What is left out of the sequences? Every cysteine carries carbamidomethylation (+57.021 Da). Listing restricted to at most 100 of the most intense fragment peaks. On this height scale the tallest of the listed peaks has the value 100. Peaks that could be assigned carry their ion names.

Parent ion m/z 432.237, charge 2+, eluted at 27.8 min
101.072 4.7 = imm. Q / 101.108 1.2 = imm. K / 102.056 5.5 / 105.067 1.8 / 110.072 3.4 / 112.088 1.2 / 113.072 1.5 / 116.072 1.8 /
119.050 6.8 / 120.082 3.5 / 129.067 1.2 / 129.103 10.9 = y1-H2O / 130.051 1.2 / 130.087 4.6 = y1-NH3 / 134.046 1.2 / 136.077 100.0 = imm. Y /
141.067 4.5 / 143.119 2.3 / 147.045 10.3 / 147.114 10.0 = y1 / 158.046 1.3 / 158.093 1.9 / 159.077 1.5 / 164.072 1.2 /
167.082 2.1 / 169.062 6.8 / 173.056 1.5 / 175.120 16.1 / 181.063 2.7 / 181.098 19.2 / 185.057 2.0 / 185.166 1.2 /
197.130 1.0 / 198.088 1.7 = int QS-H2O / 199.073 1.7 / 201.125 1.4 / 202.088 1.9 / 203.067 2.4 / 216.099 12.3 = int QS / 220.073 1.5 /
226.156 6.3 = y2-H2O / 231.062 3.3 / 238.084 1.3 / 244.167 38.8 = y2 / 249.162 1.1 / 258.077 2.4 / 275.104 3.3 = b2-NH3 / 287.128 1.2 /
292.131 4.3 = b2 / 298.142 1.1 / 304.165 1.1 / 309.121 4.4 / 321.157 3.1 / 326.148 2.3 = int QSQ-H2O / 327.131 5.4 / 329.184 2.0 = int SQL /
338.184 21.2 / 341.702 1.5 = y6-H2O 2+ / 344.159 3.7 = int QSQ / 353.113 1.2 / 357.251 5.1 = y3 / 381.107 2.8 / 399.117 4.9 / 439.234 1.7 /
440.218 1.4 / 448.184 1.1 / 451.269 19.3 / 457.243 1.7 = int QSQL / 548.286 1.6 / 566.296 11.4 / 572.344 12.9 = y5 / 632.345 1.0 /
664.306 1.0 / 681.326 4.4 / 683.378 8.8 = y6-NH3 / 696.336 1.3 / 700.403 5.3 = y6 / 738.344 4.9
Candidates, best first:
1) YQSQLPK | 99%
Modifications: none | Formula: C39H62N10O12 | Monoisotopic mass: 862.4549 Da | Matched intensity: 53% | Source protein: Carnitine O-acetyltransferase, mitochondrial (CAT2, Q5AMQ5) | Observed mass: 862.459 Da

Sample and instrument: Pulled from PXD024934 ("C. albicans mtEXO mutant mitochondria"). The sample material stems from Candida albicans. Conditions of this sample: material: isolated mitochondria; extract: FASP trypsin digest. Proteolysis: trypsin. Fragmentation: HCD; instrument: LTQ Orbitrap Elite.